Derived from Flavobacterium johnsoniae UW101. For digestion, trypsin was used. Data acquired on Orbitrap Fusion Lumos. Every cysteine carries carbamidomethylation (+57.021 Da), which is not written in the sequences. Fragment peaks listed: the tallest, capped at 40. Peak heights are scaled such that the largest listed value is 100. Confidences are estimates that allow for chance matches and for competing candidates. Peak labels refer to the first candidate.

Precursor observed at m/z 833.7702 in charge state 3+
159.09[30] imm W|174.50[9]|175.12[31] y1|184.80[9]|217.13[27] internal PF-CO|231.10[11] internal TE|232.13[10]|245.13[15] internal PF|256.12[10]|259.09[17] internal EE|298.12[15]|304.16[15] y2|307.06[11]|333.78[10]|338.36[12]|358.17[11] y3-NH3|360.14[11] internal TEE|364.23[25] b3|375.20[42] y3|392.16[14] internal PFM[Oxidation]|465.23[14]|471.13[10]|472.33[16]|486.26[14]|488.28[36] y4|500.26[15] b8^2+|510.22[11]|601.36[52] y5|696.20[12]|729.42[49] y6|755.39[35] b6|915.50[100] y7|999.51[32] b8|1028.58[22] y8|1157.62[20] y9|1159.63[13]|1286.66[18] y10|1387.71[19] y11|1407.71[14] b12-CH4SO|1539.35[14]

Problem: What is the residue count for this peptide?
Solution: It has 20 residues.

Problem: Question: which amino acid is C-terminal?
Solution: The residue is arginine (R).

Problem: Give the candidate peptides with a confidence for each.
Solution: LLHPFM[Oxidation]PFLTEEIWQLIAER (99%)